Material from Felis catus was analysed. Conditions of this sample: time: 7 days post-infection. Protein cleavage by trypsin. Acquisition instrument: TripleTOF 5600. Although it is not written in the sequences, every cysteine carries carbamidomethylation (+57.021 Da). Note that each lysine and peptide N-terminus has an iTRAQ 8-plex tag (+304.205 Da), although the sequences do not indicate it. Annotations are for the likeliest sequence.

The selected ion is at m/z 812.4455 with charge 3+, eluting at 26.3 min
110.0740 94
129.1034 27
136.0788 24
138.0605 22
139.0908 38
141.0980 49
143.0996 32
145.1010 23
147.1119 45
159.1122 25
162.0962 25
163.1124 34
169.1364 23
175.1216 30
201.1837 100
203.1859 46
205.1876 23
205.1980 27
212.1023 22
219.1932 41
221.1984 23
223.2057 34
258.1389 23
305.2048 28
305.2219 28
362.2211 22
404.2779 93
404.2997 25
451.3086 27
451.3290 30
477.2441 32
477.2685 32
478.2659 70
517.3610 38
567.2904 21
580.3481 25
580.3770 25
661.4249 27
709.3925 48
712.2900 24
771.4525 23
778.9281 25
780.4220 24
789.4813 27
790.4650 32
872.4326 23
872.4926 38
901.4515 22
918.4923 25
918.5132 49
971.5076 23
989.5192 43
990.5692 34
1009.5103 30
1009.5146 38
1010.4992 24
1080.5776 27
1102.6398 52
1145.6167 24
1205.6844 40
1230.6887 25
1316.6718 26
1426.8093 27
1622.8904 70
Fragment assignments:
451.3086,y1 +K
580.3481,y2 +E
709.3925,y3 +E
1009.5146,y5 +HY
404.2779,b1 +V
517.3610,b2 +L
789.4813,b5 +GSQ
918.5132,b6 +E
1102.6398,b8 +AL
1230.6887,b9 +Q
1426.8093,b11 +PV
1316.6718,y8-17
771.4525,b5-18
Candidate: VLGSQEALQPVHYEEK - 0.99
Modifications: only the fixed ones | Calculated monoisotopic mass: 2434.3317 Da | Backbone bonds with an ion: 10 of 15 | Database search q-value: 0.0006 | Organism: Felis catus | Neutral mass: 2434.315 Da